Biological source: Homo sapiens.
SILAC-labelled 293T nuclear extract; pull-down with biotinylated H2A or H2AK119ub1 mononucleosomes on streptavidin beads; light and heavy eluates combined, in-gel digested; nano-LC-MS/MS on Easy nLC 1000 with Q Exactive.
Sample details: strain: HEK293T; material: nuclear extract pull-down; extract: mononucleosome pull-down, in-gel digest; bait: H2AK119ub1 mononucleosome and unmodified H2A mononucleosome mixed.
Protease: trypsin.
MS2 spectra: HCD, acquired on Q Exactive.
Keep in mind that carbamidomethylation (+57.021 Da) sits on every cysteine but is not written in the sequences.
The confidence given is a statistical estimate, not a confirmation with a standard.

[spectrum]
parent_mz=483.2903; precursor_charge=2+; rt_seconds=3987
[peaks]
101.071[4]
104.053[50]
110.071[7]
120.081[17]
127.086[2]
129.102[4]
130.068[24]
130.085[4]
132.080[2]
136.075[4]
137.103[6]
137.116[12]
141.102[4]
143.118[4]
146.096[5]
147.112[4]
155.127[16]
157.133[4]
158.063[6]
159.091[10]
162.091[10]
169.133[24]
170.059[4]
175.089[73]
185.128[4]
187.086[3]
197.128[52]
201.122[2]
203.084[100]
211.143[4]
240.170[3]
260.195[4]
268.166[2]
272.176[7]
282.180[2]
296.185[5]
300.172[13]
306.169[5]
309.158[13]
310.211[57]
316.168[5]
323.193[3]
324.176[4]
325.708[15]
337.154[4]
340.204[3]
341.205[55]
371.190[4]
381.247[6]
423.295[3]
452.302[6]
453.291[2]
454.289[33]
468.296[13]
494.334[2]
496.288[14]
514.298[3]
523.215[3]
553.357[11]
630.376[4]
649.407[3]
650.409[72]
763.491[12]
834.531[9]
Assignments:
155.127: y1
341.205: y2
454.289: y3
553.357: y4
650.409: y5
325.708: y5++
763.491: y6
834.531: y7
203.084: b2
316.168: b3
137.116: y1-H2O
323.193: y2-H2O
324.176: y2-NH3
175.089: a2
157.133: internal-AI-CO
169.133: internal-PV-CO
185.128: internal-AI
197.128: internal-PV
211.143: internal-IP
272.176: internal-LW-CO
282.180: internal-AIP
300.172: internal-LW
310.211: internal-IPV
381.247: internal-AIPV
423.295: internal-IPVL
496.288: internal-PVLW
104.053: M immonium
159.091: W immonium
Leading candidate: MAIPVLWK(+8) - very high
Elemental formula: C41[13C]6H76N8[15N]2O9S; Theoretical neutral mass: 964.5659 Da; Precursor mass error: +0.1 ppm; Share of listed intensity explained: 77%; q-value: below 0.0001; Source protein: Methyl-CpG-binding domain protein 4 (MBD4, O95243); Organism: Homo sapiens; Residues the ladder does not order: none